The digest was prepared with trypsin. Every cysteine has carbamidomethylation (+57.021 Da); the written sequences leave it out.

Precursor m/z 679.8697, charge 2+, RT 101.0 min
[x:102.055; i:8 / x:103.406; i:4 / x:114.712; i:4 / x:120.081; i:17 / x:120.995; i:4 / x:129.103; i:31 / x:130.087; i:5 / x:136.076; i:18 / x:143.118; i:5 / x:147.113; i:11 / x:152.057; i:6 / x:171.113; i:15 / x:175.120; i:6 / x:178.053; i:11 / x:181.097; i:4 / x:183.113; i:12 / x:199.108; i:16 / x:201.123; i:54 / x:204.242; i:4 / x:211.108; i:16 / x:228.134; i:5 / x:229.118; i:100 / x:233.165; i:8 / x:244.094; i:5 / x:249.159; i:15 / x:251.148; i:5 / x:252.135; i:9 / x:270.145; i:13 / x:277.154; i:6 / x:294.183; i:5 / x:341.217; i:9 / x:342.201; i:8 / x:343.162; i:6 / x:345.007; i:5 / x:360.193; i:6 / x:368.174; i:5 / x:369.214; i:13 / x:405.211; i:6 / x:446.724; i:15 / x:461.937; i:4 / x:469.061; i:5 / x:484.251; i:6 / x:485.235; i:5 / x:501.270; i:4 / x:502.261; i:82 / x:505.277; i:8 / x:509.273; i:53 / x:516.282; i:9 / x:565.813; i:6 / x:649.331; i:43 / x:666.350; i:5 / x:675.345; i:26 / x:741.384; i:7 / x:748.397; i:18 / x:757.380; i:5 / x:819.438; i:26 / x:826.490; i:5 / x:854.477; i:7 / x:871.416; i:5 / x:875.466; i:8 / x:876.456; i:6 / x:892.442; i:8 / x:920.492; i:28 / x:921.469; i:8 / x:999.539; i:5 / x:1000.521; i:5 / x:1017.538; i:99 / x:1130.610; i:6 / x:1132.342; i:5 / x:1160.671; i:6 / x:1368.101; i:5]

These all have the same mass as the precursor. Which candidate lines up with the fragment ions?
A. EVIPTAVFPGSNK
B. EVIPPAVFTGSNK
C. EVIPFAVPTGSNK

Candidate A. For the b and y ions, the match counts are 13 for A, 9 for B and 9 for C.

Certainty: 0.99
Assigned peaks:
147.113,y1 +K
405.211,y4 +GSN
502.261,y5 +P
649.331,y6 +F
748.397,y7 +V
819.438,y8 +A
920.492,y9 +T
1017.538,y10 +P
509.273,y10++
1130.610,y11 +I
565.813,y11++
229.118,b2 +EV
342.201,b3 +I
129.103,y1-H2O
130.087,y1-NH3
484.251,y5-H2O
485.235,y5-NH3
1000.521,y10-NH3
211.108,b2-H2O
102.055,a1
201.123,a2
143.118,internal AV-CO
171.113,internal AV
181.097,internal PT-H2O
199.108,internal PT
252.135,internal PTA-H2O
270.145,internal PTA
369.214,internal PTAV
516.282,internal PTAVF
120.081,immonium F